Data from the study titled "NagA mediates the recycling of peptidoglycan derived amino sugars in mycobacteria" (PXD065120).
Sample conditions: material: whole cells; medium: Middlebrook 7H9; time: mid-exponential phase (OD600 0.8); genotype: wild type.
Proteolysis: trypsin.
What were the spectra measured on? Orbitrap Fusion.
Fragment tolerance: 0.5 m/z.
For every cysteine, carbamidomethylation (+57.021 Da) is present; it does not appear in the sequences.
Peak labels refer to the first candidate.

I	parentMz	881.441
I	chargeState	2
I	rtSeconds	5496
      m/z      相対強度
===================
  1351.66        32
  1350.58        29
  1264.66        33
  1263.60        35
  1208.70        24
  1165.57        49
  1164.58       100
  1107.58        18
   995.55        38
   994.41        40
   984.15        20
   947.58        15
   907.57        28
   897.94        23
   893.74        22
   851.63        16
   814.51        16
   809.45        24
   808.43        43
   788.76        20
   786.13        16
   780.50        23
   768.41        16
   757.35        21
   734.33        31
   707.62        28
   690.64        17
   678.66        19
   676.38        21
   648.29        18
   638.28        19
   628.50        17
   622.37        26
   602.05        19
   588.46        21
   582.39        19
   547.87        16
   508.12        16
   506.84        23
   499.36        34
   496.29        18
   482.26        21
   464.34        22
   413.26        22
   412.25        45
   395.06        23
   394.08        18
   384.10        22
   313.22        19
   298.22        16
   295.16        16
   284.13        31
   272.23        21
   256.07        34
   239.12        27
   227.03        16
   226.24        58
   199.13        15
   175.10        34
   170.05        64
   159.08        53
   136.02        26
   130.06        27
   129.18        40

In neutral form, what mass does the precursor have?
Computed: 1760.867 Da. Method: (m/z − 1.00728) × 2.

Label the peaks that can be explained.
y1 175.10
a2 256.07
b2 284.13
a3 384.10
b3-H2O 394.08
b3-NH3 395.06
b3 412.25
y4 464.34
b4-NH3 482.26
b4 499.36
y6 622.37
b6-NH3 638.28
b7 768.41
y7 808.43
y7 isotope 809.45
y8 907.57
y9 994.41
y10 1107.58
y11 1164.58
y11 isotope 1165.57
y12 1263.60
y12 isotope 1264.66
y13 1350.58

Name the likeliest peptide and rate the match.
#1 WPQSVGLSVWGTSAMR (confidence 99%)

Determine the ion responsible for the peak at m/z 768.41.
At m/z 768.41: b7, corresponding to the first 7 residues (WPQSVGL), charge 1+.